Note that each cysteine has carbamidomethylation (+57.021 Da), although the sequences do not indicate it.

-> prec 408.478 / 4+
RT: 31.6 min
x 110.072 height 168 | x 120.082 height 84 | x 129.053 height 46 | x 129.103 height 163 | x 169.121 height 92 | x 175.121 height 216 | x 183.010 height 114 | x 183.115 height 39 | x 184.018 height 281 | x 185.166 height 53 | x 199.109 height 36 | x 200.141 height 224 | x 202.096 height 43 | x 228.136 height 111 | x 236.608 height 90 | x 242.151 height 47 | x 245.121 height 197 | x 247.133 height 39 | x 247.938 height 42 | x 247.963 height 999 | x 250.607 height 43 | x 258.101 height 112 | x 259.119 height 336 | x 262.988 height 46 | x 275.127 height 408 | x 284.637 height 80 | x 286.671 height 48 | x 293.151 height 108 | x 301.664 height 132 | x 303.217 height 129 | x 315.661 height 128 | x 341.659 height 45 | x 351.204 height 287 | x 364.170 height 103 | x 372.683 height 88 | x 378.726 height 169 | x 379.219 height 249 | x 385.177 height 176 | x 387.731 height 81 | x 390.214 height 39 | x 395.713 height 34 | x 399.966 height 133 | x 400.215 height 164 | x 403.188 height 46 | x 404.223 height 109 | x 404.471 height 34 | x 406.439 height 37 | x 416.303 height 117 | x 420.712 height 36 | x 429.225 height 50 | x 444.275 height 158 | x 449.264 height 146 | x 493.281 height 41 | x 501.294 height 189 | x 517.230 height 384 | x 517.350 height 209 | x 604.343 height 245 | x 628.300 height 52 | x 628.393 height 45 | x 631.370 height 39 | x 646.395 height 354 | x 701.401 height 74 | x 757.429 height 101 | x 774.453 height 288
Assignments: 175.121 is y1, 303.217 is y2, 416.303 is y3, 517.350 is y4, 646.395 is y5, 774.453 is y6, 387.731 is y6 2+, 444.275 is y7 2+, 501.294 is y8 2+, 275.127 is b2, 403.188 is b3, 202.096 is b3 2+, 517.230 is b4, 259.119 is b4 2+, 315.661 is b5 2+, 372.683 is b6 2+, 429.225 is b7 2+, 200.141 is y3-NH3 2+, 757.429 is y6-NH3, 378.726 is y6-H2O 2+, 379.219 is y6-NH3 2+, 385.177 is b3-H2O, 250.607 is b4-NH3 2+, 364.170 is b6-NH3 2+, 420.712 is b7-NH3 2+, 247.133 is a2, 404.223 is precursor-NH3 4+, 228.136 is int NL, 242.151 is int LQ, 110.072 is immonium H, 404.471 is precursor-NH3 4+ isotope
Leading candidate: HHQNLNLQETLKR
P(correct): 99%
Next best: -
Modifications: none | Calculated mass: 1629.8699 Da | Bond coverage: 11 of 12 | Source protein: Oxidized low-density lipoprotein receptor 1 (OLR1, P78380) | Residues: 124-136 | Organism: Homo sapiens | Measured neutral mass: 1629.883 Da | Stretches of unproven order: none

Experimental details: The origin of the sample is Homo sapiens. These are HCD spectra.